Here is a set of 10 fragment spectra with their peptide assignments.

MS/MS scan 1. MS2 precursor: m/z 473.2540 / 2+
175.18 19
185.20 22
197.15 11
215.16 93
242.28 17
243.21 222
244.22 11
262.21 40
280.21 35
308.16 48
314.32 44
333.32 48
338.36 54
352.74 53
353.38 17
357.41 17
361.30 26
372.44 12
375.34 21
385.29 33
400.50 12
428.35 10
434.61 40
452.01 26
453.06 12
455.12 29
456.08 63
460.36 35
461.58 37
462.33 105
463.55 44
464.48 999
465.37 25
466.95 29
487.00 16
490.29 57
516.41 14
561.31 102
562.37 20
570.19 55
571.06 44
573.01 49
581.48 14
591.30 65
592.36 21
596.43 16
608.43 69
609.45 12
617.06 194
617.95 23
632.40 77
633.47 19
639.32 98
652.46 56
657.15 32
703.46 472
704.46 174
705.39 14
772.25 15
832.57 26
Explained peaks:
- y1, 175.18
- y2, 262.21
- y3, 375.34
- y4, 490.29
- y5, 561.31
- y6, 632.40
- y7, 703.46
- y8, 832.57
- b2, 243.21
- b3, 314.32
- b4, 385.29
- a2, 215.16
- prec-H2O 2+, 464.48
- y5 13C, 562.37
- y6 13C, 633.47
- y7 13C, 704.46
Candidate peptides:
1. IEAAADISR 99%
Precursor mass error: +0.8 ppm | Explained intensity: 60% | Residues the ladder does not order: none

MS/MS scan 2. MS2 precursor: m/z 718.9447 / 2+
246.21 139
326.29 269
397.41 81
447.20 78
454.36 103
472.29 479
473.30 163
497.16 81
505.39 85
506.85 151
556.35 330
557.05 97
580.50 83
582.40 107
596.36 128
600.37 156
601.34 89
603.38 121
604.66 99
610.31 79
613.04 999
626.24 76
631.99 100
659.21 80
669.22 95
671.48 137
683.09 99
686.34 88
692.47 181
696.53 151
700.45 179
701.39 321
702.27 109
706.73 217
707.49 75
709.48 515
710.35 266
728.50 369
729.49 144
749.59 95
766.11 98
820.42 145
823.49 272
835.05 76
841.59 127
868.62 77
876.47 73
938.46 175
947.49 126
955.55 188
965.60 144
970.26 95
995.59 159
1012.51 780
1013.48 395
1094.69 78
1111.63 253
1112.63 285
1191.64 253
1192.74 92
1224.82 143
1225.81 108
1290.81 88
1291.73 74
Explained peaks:
- y2, 246.21
- y4, 472.29
- y5, 600.37
- y6, 671.48
- y7, 728.50
- y8, 841.59
- y9, 955.55
- y10, 1012.51
- y10 2+, 506.85
- y11, 1111.63
- y11 2+, 556.35
- y12, 1224.82
- y12 2+, 613.04
- b3, 326.29
- b6, 596.36
- b7, 709.48
- b10, 965.60
- b12, 1191.64
- b13, 1290.81
- y5-H2O, 582.40
- y8-H2O, 823.49
- y10-NH3, 995.59
- y11-NH3, 1094.69
- b7-NH3, 692.47
- b9-NH3, 820.42
- a5, 454.36
- y4 13C, 473.30
- b7 13C, 710.35
- y7 13C, 729.49
- y10 13C, 1013.48
- b12 13C, 1192.74
- y12 13C, 1225.81
- b13 13C, 1291.73
Candidate peptides:
1. VILVGNLGAKPEVK 99%
Precursor mass error: -1.0 ppm | Explained intensity: 69% | Residues the ladder does not order: V1-I2, P11-E12

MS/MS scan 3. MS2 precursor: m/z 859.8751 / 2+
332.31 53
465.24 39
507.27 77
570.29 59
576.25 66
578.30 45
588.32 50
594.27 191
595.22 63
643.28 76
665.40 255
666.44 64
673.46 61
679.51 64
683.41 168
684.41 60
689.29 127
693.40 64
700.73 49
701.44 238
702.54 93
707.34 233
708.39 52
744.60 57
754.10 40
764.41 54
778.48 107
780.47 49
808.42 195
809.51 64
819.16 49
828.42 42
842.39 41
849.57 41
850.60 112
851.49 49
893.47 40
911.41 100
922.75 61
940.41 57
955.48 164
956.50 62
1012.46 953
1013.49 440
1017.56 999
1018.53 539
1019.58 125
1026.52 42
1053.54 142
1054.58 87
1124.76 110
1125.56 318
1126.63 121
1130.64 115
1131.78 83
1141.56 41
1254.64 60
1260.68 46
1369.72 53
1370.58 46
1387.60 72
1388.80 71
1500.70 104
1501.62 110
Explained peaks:
- y3, 332.31
- y5, 578.30
- y6, 693.40
- y7, 808.42
- y8, 955.48
- y9, 1012.46
- y10, 1125.56
- y11, 1254.64
- y13, 1500.70
- b4, 465.24
- b5, 594.27
- b6, 707.34
- b7, 764.41
- b8, 911.41
- b9, 1026.52
- b10, 1141.56
- b12, 1387.60
- b13, 1501.62
- b5-H2O, 576.25
- b6-H2O, 689.29
- b8-H2O, 893.47
- b5 13C, 595.22
- b6 13C, 708.39
- y7 13C, 809.51
- y8 13C, 956.50
- y9 13C, 1013.49
- y10 13C, 1126.63
- b12 13C, 1388.80
Candidate peptides:
1. AM[Oxidation]MDEIGFDDFVNAK 85%
2. AMM[Oxidation]DEIGFDDFVNAK 15%
The doubt is over which residue is modified.
Precursor mass error: +1.7 ppm | Explained intensity: 47% | Residues the ladder does not order: A1-M2, M3-D4, F11-V12, A14-K15

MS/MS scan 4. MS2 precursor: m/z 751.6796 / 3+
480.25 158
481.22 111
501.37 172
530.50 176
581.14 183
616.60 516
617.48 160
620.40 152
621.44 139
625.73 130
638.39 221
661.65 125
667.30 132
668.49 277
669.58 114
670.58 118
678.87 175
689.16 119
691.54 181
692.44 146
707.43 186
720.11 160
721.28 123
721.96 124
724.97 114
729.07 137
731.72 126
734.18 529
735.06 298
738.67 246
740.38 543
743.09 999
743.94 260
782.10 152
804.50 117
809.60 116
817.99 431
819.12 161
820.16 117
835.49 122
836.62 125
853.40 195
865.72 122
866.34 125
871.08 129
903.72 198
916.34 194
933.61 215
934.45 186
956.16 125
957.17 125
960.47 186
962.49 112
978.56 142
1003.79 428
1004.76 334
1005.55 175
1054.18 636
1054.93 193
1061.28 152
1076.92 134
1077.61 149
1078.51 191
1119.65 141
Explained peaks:
- y6, 620.40
- y7, 691.54
- y9, 933.61
- y13 2+, 638.39
- y14 2+, 720.11
- b8, 978.56
- b9, 1077.61
- b11 2+, 625.73
- b14 2+, 782.10
- b17 2+, 903.72
- b19 2+, 1003.79
- b20 2+, 1054.18
- b8-H2O, 960.47
- b11-H2O 2+, 616.60
Candidate peptides:
1. NNDLDDQYVTAANQAATEATK 90%
Precursor mass error: -1.0 ppm | Explained intensity: 26% | Residues the ladder does not order: N1-Q7, T10-A11, N13-Q14, A16-T17, E18-A19

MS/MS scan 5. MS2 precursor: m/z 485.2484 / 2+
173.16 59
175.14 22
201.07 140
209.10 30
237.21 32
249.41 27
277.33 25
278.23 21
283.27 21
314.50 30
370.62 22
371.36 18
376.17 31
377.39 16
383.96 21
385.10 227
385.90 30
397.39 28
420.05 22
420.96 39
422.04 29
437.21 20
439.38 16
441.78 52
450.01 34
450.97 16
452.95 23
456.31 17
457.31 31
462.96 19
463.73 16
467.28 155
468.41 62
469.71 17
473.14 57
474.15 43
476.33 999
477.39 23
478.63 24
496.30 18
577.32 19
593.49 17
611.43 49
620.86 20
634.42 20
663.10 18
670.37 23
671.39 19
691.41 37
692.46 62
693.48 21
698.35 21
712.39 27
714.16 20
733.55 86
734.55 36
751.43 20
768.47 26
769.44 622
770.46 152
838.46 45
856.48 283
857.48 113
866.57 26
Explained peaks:
- y3, 397.39
- y5, 611.43
- y6, 712.39
- y7, 769.44
- y7 2+, 385.10
- y8, 856.48
- b2, 201.07
- y8-H2O, 838.46
- a2, 173.16
- prec-H2O 2+, 476.33
- y7 13C, 770.46
- y8 13C, 857.48
Candidate peptides:
1. ISGTDVYSK 99%
Precursor mass error: +0.8 ppm | Explained intensity: 64% | Residues the ladder does not order: D5-V6, Y7-K9

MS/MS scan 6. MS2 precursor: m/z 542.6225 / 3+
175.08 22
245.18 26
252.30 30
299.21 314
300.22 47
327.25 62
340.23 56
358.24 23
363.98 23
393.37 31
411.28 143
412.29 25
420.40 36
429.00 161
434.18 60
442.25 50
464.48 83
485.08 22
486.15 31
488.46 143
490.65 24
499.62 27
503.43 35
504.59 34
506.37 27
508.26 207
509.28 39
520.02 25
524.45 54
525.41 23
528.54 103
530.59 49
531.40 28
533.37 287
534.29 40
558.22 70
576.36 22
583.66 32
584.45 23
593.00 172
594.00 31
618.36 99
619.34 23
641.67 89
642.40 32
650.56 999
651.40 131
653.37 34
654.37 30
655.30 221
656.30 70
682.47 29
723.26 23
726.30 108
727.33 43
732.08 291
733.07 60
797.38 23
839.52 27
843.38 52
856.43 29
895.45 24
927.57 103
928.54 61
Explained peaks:
- y1, 175.08
- y4, 503.43
- y5, 618.36
- y8, 927.57
- y8 2+, 464.48
- y9 2+, 528.54
- y10 2+, 593.00
- y11 2+, 650.56
- y12 2+, 732.08
- y12 3+, 488.46
- b2, 327.25
- b3, 442.25
- b7, 895.45
- b12 2+, 726.30
- a2, 299.21
- y11-H2O 2+ or y11-NH3 2+, 641.67
- y5 13C, 619.34
- y8 13C, 928.54
Candidate peptides:
1. YYDEKPVIDSLKR 99%
Precursor mass error: -0.2 ppm | Explained intensity: 52% | Residues the ladder does not order: P6-V7, S10-K12

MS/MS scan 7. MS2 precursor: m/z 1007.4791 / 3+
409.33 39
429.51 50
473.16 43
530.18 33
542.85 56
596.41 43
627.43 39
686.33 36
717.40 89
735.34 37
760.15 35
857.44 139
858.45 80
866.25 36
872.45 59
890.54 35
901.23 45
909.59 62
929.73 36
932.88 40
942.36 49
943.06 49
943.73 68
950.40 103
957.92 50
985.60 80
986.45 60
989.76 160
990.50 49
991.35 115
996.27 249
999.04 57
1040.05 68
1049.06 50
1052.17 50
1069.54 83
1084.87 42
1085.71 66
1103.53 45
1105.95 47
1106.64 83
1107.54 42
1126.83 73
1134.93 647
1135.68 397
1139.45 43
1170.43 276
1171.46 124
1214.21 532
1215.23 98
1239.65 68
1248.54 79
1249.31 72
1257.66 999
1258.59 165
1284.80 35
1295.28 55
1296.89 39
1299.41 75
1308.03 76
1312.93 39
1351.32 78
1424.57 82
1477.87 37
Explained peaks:
- y8, 857.44
- y10, 985.60
- y11 2+, 542.85
- y20 2+, 999.04
- y22 2+, 1105.95
- y23 2+, 1134.93
- y24 2+, 1170.43
- b4, 409.33
- b8-H2O, 735.34
- y8 13C, 858.45
- y10 13C, 986.45
Candidate peptides:
1. SSFSVSSAGDVNGDGLDDLIVGAPHAGFNSK 90%
Precursor mass error: -0.1 ppm | Explained intensity: 22% | Residues the ladder does not order: S1-S4, V5-S7, D10-V11, N12-I20, G22-A23, P24-K31

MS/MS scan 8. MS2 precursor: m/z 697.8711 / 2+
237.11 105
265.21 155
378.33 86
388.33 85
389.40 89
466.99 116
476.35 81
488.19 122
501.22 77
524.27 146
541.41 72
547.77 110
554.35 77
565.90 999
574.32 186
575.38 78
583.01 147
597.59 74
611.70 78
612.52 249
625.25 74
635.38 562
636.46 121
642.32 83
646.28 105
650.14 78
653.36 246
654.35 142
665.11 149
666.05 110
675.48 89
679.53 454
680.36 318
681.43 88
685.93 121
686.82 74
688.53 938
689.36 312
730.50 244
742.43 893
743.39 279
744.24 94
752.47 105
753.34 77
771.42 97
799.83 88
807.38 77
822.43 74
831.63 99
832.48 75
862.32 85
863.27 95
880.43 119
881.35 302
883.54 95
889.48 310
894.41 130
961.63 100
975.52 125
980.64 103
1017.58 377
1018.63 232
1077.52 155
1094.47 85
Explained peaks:
- y3, 388.33
- y4, 501.22
- y7, 742.43
- y8, 889.48
- y10, 1017.58
- y11 2+, 565.90
- b2, 265.21
- b3, 378.33
- b6, 653.36
- b8, 807.38
- b9, 894.41
- b5-H2O, 488.19
- b6-H2O, 635.38
- a2, 237.11
- a6, 625.25
- prec-H2O 2+, 688.53
- b6-H2O 13C, 636.46
- y7 13C, 743.39
- y10 13C, 1018.63
Candidate peptides:
1. TYIGAM[Oxidation]PGSIIQK 99%
Precursor mass error: +0.1 ppm | Explained intensity: 50% | Residues the ladder does not order: T1-Y2, G4-A5, P7-G8, I11-K13

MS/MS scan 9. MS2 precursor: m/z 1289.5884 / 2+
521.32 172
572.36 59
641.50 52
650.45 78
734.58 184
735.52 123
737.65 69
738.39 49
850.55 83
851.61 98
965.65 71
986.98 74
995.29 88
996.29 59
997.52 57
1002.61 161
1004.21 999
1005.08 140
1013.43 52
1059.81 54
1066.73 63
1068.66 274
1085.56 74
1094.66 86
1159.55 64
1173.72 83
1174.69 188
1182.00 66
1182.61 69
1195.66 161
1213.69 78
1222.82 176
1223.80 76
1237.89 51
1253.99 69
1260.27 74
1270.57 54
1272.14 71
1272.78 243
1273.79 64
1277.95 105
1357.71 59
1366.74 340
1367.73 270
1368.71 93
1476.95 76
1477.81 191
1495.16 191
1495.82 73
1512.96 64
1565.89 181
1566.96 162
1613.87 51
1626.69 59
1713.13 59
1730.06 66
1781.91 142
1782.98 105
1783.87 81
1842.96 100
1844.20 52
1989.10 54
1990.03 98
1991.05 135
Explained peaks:
- y5, 521.32
- y6, 650.45
- y7, 737.65
- y8, 850.55
- y9, 965.65
- y11, 1222.82
- y13, 1366.74
- y15, 1565.89
- y17, 1781.91
- y19 2+, 1004.21
- y20 2+, 1068.66
- b5, 572.36
- b9, 1013.43
- b15, 1613.87
- y14-H2O, 1476.95
- y14-NH3, 1477.81
- y19-H2O, 1989.10
- y19-NH3, 1990.03
- b10-H2O, 1066.73
- b11-NH3, 1195.66
- a6, 641.50
- y19-H2O 2+ or b9-H2O, 995.29
- y11 13C, 1223.80
- y13 13C, 1367.73
- y15 13C, 1566.96
- y17 13C, 1782.98
- y19-NH3 13C, 1991.05
Candidate peptides:
1. SQNIEPQSEAQGSEQDLSESLSSK 99%
Precursor mass error: -2.2 ppm | Explained intensity: 56% | Residues the ladder does not order: S1-I4, P6-Q7, S8-E9, A10-Q11, G12-S13, E14-Q15, S20-K24

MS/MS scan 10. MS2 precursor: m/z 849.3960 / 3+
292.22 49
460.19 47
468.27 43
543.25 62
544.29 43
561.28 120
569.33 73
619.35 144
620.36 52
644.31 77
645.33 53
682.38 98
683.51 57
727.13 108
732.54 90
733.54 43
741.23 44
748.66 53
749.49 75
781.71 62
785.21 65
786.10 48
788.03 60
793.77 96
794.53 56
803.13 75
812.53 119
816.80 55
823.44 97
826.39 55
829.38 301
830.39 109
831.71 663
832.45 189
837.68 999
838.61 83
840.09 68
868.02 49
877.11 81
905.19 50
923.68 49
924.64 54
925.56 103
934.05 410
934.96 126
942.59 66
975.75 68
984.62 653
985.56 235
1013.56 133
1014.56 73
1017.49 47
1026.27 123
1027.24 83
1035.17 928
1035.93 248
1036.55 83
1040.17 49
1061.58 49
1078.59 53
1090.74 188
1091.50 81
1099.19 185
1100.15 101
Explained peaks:
- y4, 468.27
- y5, 569.33
- y6, 682.38
- y7, 829.38
- y8, 942.59
- y9, 1013.56
- y13 2+, 748.66
- y14 2+, 812.53
- y15 2+, 877.11
- y16 2+, 934.05
- y17 2+, 984.62
- y18 2+, 1035.17
- y19 2+, 1099.19
- b18 2+, 1040.17
- b4-H2O, 460.19
- b5-H2O, 561.28
- b14-H2O 2+, 793.77
- y6 13C, 683.51
- y7 13C, 830.39
- y9 13C, 1014.56
Candidate peptides:
1. EGYQTTNEQEHSEAIFLTSSFK 99%
Precursor mass error: +2.1 ppm | Explained intensity: 42% | Residues the ladder does not order: E1-Y3, E10-E13, S19-K22

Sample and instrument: The study's record names Bathymodiolus thermophilus and Bathymodiolus azoricus. Sample details: material: gill tissue. Digestion protease: trypsin. Fragments were measured at unit resolution, so match them within 0.5 m/z.